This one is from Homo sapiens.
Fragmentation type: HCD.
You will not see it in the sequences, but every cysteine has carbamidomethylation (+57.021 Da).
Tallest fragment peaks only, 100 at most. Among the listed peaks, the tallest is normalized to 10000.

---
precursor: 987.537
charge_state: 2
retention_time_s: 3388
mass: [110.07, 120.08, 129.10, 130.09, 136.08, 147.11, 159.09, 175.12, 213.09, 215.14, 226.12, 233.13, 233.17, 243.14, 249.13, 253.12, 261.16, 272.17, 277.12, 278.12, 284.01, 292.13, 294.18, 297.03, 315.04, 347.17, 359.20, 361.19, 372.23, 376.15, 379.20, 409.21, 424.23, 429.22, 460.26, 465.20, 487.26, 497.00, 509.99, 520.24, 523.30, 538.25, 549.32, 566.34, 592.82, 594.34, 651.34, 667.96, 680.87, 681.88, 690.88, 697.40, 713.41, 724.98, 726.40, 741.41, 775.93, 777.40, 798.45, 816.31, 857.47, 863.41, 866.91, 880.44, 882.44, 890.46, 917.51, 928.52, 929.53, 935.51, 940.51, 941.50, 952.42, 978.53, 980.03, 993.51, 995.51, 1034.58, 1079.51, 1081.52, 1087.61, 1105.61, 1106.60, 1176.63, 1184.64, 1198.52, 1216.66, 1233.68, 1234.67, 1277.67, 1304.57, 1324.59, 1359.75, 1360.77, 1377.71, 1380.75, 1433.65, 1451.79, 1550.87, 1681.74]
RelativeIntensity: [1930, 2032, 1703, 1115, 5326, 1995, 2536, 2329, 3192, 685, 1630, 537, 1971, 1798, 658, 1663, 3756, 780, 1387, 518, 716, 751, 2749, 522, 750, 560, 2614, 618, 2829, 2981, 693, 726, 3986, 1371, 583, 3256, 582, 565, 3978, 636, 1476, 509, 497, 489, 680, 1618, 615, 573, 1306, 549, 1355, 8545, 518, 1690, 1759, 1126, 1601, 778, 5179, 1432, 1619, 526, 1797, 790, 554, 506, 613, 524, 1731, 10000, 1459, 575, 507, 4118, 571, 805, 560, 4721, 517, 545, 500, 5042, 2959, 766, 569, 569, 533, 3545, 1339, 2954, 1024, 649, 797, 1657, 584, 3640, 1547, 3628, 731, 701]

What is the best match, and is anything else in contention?
FLYVAFQAVHTPLQSPR
How sure: 99%
Next best: none in contention

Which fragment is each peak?
110.07: Imm-H | 120.08: Imm-F | 136.08: Imm-Y | 175.12: y_1 | 233.17: a_2 | 261.16: b_2 | 272.17: y_2 | 347.17: internal AFQ | 359.20: y_3 | 424.23: b_3 | 487.26: y_4 | 523.30: b_4 | 566.34: a_5 | 594.34: b_5 | 681.88: y_12-18^2+ | 690.88: y_12^2+ | 697.40: y_6 | 713.41: a_6 | 726.40: y_13^2+ | 741.41: b_6 | 775.93: y_14^2+ | 798.45: y_7 | 857.47: y_15^2+ | 917.51: y_8-18 | 935.51: y_8 | 940.51: b_8 | 978.53: precursor-18^2+ | 1034.58: y_9 | 1087.61: y_10-18 | 1105.61: y_10 | 1176.63: b_10 | 1216.66: y_11-17 | 1233.68: y_11 | 1277.67: b_11 | 1380.75: y_12 | 1451.79: y_13 | 1550.87: y_14

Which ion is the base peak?
Assignment for m/z 935.51: y_8, i.e. the last 8 residues (HTPLQSPR), charge 1+.